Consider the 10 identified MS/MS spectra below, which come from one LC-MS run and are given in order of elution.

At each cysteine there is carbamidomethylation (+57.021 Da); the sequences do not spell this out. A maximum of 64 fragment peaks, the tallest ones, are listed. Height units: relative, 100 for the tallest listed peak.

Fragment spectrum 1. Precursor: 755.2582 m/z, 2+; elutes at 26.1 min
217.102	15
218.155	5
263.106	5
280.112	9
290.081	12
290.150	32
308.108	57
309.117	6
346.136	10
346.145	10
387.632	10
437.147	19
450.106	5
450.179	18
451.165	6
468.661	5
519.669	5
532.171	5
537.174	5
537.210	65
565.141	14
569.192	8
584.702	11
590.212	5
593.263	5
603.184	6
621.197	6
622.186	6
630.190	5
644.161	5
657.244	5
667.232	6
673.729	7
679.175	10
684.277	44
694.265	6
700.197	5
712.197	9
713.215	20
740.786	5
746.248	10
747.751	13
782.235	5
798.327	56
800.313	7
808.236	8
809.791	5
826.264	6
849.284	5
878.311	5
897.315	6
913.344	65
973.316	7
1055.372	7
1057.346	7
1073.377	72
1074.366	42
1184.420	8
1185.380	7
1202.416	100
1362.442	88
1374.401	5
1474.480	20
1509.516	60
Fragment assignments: 280.112: a2; 290.081: int CE; 290.150: y2; 308.108: b2; 437.147: b3; 450.179: y3; 537.174: int CDNF; 537.210: y4; 565.141: int CECD; 684.277: y5; 712.197: b5; 746.248: parent-H2O++; 798.327: y6; 808.236: b6-H2O; 826.264: b6; 913.344: y7; 973.316: b7; 1055.372: y8-H2O; 1073.377: y8; 1184.420: y9-H2O; 1185.380: y9-NH3; 1202.416: y9; 1362.442: y10; 1509.516: parent
Best hit: FCECDNFSCDR
Chance of being right: 99%
Modified residues: only the fixed ones
Calculated monoisotopic mass: 1508.5119 Da
Matched intensity: 70%
Bonds covered: 9 of 10

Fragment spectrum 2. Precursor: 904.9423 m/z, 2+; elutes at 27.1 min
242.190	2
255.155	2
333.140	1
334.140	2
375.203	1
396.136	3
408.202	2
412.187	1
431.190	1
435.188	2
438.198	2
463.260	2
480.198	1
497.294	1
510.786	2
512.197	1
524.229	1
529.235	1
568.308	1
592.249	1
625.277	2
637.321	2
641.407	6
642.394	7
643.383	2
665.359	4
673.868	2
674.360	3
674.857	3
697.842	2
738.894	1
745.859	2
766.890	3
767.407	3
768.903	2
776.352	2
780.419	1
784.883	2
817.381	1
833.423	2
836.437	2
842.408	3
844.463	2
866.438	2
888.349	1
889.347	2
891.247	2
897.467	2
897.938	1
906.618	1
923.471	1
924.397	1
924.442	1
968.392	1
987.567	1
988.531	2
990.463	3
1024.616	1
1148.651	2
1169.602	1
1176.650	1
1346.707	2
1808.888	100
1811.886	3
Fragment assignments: 334.140: b3; 510.786: y9++; 641.407: y6; 665.359: y12-NH3++; 673.868: y12++; 766.890: y14++; 1346.707: y12
Best hit: FEGEPTQHNQPGVQLK
Chance of being right: 90%
Modified residues: none
Calculated monoisotopic mass: 1807.8853 Da
Matched intensity: 9%
Bonds covered: 5 of 15

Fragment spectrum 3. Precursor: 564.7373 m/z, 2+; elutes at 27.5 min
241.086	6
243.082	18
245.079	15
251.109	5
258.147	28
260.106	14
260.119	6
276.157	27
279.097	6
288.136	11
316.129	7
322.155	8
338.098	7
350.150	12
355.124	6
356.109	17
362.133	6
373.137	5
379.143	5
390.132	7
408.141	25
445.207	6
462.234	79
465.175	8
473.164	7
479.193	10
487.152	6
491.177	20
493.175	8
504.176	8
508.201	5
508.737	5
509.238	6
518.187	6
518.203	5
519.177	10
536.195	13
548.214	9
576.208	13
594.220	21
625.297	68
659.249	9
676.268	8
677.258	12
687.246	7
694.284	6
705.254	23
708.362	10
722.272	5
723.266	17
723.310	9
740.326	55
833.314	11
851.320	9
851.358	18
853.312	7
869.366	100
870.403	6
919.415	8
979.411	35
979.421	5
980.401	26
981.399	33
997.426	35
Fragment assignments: 243.082: b2-NH3; 245.079: int ED; 258.147: y2-H2O; 260.106: b2; 276.157: y2; 279.097: int DY; 288.136: int WE-CO; 316.129: int WE; 322.155: int YW-CO; 350.150: int YW; 355.124: int QED-H2O; 373.137: int QED; 390.132: int EDY-H2O; 408.141: int EDY; 445.207: y3-NH3; 462.234: y3; 465.175: int DYW; 479.193: int YWE; 487.152: b4-NH3; 504.176: b4; 536.195: int QEDY; 594.220: int EDYW; 625.297: y4; 740.326: y5; 851.358: y6-H2O; 853.312: b6; 869.366: y6; 979.411: y7-H2O; 980.401: y7-NH3; 997.426: y7
Best hit: MQEDYWEK
Chance of being right: 99%
Modified residues: none
Calculated monoisotopic mass: 1127.4594 Da
Matched intensity: 68%
Bonds covered: 6 of 7

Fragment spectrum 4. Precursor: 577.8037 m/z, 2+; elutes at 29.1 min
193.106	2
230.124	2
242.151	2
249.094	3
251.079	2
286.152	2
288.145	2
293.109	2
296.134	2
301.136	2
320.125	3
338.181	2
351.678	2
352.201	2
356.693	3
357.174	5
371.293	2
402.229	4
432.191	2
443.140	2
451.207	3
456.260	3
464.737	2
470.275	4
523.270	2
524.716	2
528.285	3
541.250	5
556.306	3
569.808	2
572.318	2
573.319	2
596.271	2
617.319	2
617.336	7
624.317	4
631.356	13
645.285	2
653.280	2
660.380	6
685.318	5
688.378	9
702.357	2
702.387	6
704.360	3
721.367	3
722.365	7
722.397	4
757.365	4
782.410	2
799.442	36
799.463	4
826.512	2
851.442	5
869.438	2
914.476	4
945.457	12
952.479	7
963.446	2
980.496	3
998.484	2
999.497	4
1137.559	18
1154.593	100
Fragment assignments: 286.152: b2; 470.275: b4; 617.336: b5; 660.380: a6; 685.318: y5; 688.378: b6; 851.442: b7; 869.438: y7; 963.446: b8-NH3; 980.496: b8; 998.484: y8; 1154.593: parent
Best hit: REIAFAYER
Chance of being right: 90%
Modified residues: none
Calculated monoisotopic mass: 1153.5880 Da
Matched intensity: 40%
Bonds covered: 7 of 8

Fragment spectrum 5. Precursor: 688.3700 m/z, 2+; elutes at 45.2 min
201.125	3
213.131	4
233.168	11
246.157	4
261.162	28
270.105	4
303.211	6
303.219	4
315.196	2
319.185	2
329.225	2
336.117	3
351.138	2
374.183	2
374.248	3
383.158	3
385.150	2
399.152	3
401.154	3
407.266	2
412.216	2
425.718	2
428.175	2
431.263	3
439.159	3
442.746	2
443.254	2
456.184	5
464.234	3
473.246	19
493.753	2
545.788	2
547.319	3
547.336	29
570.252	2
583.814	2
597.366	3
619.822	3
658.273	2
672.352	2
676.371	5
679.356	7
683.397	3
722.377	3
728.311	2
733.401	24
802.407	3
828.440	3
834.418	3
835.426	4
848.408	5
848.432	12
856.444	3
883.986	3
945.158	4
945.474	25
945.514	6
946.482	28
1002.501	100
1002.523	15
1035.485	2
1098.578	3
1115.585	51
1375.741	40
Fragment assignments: 233.168: a2; 261.162: b2; 303.211: y2; 374.248: b3; 399.152: int PDGE; 431.263: b4; 464.234: y8-H2O++; 473.246: y8++; 547.336: y4; 676.371: y5; 679.356: parent-H2O++; 733.401: y6; 848.432: y7; 945.474: y8; 946.482: y8 M+1; 1002.501: y9; 1098.578: y10-NH3; 1115.585: y10; 1375.741: parent
Best hit: FLIGPDGEPFKR
Chance of being right: 99%
Modified residues: none
Calculated monoisotopic mass: 1374.7296 Da
Matched intensity: 74%
Bonds covered: 8 of 11

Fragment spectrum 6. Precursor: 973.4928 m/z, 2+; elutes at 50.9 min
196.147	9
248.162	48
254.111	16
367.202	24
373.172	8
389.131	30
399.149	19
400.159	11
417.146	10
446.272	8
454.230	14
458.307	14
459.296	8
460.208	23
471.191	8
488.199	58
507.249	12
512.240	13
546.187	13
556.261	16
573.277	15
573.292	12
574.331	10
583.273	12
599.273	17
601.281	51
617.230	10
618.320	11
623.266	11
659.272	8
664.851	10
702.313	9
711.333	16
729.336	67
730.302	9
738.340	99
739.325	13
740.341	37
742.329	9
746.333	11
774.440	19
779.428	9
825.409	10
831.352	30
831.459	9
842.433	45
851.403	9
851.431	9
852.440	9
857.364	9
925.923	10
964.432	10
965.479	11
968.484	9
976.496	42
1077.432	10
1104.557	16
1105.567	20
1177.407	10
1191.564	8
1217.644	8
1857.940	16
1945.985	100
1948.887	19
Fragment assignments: 389.131: b4; 446.272: y4; 488.199: b5; 574.331: y5; 583.273: b6-H2O; 601.281: b6; 664.851: y12-NH3++; 711.333: b7-H2O; 729.336: b7; 774.440: y7; 779.428: y14++; 825.409: b8-NH3; 842.433: b8; 976.496: y9; 1104.557: y10; 1105.567: y10 M+1; 1217.644: y11; 1945.985: parent
Best hit: SGDEVLQIQDSSLQGLTR
Chance of being right: 99%
Modified residues: none
Calculated monoisotopic mass: 1944.9752 Da
Matched intensity: 43%
Bonds covered: 9 of 17

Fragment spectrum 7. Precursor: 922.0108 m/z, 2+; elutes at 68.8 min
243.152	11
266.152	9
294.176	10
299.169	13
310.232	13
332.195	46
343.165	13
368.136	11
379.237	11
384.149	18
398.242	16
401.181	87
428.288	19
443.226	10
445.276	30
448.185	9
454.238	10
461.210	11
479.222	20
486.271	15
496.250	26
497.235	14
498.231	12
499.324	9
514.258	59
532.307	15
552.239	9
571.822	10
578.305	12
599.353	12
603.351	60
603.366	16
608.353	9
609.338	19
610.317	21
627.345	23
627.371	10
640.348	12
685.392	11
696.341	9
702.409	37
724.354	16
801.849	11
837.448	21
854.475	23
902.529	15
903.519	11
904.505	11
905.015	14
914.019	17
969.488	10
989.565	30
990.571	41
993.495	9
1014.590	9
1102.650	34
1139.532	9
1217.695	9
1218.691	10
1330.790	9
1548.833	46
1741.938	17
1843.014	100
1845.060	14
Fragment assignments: 299.169: int IGQ; 332.195: y3; 384.149: b4-NH3; 398.242: int GNII; 401.181: b4; 445.276: y4; 486.271: y10-H2O++; 496.250: b5-H2O; 497.235: b5-NH3; 514.258: b5; 532.307: y5; 599.353: a6; 603.351: y6; 609.338: b6-H2O; 610.317: b6-NH3; 627.345: b6; 685.392: y7-NH3; 702.409: y7; 724.354: b7-NH3; 837.448: b8-NH3; 854.475: b8; 902.529: y9; 989.565: y10; 1102.650: y11
Best hit: TQGNIINLSSLVASIGQK
Chance of being right: 95%
Modified residues: none
Calculated monoisotopic mass: 1842.0211 Da
Matched intensity: 52%
Bonds covered: 11 of 17

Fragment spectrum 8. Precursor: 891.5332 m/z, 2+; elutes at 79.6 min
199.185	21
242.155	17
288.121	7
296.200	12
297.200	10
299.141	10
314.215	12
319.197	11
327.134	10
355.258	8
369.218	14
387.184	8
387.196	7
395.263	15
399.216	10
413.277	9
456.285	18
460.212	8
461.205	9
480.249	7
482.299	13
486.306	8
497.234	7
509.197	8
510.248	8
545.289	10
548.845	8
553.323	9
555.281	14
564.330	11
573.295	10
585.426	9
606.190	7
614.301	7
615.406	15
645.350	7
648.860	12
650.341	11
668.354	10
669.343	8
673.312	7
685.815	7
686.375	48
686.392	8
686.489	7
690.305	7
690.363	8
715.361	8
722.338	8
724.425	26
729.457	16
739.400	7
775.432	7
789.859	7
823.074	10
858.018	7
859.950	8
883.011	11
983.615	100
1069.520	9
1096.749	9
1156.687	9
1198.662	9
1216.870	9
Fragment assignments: 296.200: b3-H2O; 395.263: b4-H2O; 413.277: b4; 482.299: b5-H2O; 548.845: y10++; 553.323: b6-H2O; 615.406: y5; 668.354: b7-H2O; 686.375: b7; 883.011: parent-NH3++; 983.615: y9
Best hit: ILSVSADIPTVAEILLK
Chance of being right: 90%
Modified residues: none
Calculated monoisotopic mass: 1781.0550 Da
Matched intensity: 33%
Bonds covered: 4 of 16

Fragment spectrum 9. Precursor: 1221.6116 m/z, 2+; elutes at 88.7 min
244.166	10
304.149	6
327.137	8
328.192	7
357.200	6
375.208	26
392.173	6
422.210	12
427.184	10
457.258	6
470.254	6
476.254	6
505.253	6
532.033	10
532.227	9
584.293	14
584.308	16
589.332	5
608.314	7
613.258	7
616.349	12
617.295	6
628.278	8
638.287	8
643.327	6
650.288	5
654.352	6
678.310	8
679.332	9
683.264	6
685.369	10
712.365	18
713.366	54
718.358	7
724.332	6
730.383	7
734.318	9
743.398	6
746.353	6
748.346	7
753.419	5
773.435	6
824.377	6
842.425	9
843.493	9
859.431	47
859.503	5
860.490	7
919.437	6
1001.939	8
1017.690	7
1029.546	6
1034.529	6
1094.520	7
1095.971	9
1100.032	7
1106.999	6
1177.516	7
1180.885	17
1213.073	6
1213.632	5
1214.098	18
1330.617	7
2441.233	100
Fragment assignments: 244.166: y2; 328.192: a3; 375.208: y3; 584.308: b5; 616.349: y5; 712.365: b6; 713.366: y6-NH3; 730.383: y6; 859.431: b7; 1029.546: y8; 1213.073: parent-NH3++
Best hit: NQLLDQFPNIDDWLNQIMPK
Chance of being right: 90%
Modified residues: none
Calculated monoisotopic mass: 2441.2049 Da
Matched intensity: 30%
Bonds covered: 8 of 19

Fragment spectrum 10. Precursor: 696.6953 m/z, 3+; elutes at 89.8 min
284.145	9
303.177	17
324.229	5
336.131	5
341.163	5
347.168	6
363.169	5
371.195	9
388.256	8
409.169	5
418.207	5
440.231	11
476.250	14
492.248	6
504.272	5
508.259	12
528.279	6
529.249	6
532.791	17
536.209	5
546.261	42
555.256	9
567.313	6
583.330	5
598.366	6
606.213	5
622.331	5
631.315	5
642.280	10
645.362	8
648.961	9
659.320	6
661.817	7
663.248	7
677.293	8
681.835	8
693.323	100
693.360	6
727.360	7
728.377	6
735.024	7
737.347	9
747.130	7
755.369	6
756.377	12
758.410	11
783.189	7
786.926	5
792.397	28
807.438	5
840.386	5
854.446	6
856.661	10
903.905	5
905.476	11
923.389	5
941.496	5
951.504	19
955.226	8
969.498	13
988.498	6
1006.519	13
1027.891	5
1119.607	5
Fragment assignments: 303.177: y2; 341.163: int PWG; 347.168: y5++; 418.207: y3; 546.261: y4; 555.256: b5; 693.323: y5; 758.410: y13-H2O++; 786.926: y14-H2O++; 792.397: y6; 905.476: y7; 1006.519: y8; 1119.607: y9
Best hit: DVPWGVDSLITLVFQDQR
Chance of being right: 99%
Modified residues: none
Calculated monoisotopic mass: 2087.0688 Da
Matched intensity: 41%
Bonds covered: 9 of 17

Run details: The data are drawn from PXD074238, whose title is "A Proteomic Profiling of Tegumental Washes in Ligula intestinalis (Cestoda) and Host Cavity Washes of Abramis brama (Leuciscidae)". Recorded for this sample: extract: PBS wash with protease inhibitors. Digestion enzyme: trypsin. Acquired on timsTOF Pro.